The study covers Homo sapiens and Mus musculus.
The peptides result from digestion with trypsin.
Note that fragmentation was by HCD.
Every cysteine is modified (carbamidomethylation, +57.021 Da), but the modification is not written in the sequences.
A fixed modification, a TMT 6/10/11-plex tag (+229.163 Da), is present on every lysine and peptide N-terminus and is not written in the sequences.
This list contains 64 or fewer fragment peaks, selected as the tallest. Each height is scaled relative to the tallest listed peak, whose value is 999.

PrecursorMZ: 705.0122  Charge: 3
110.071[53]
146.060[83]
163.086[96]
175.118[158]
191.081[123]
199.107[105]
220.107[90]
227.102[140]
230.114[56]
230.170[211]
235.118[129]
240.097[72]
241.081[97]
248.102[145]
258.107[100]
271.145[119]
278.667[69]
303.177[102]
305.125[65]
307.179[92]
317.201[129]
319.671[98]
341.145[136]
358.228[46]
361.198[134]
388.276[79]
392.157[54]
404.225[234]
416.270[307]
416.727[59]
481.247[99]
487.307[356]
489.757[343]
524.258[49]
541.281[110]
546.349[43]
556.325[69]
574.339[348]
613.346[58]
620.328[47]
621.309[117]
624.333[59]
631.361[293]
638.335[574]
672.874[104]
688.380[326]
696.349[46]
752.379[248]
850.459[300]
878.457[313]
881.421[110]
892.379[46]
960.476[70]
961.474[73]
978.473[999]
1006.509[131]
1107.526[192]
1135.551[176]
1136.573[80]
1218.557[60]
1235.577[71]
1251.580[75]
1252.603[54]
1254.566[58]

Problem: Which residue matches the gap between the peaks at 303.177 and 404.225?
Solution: The spacing of 101.048 matches threonine (T), whose residue mass is 101.048.

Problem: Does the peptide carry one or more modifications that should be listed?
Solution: Yes, specifically oxidation to kynurenine on W7.

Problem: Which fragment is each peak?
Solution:
175.12,y1 +R
303.18,y2 +Q
404.23,y3 +T
541.28,y4 +H
271.15,y4++
638.34,y5 +P
319.67,y5++
752.38,y6 +N
881.42,y7 +E
978.47,y8 +P
1235.58,y10 +QE
317.20,b1 +S
416.27,b2 +V
487.31,b3 +A
574.34,b4 +S
631.36,b5 +G
688.38,b6 +G
878.46,b7 +W[+3.9949]
1006.51,b8 +Q
1135.55,b9 +E
524.26,y4-NH3
620.33,y5-H2O
621.31,y5-NH3
1218.56,y10-NH3
556.33,b4-H2O
613.35,b5-H2O
388.28,a2
850.46,a7
199.11,internal EP-CO
220.11,internal GW[+3.9949]-CO
227.10,internal EP
230.11,internal TQ
235.12,internal PH
240.10,internal QE-H2O
248.10,internal GW[+3.9949]
258.11,internal QE
305.13,internal GGW[+3.9949]
341.15,internal PEN
392.16,internal SGGW[+3.9949]
110.07,Imm-H
230.17,tag ion

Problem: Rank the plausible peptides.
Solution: SVASGGW[+3.9949]QEPENPHTQR [very likely]

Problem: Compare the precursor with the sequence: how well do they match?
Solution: Expected m/z 705.0135; deviation -1.9 ppm.

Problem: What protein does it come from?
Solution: Dynactin subunit 4 (DCTN4, Q9UJW0, Homo sapiens), residues 127 to 143; the same sequence is also encoded elsewhere (other genes: 1).

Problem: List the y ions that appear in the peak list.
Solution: y1, y2, y3, y4, y5, y6, y7, y8 and y10.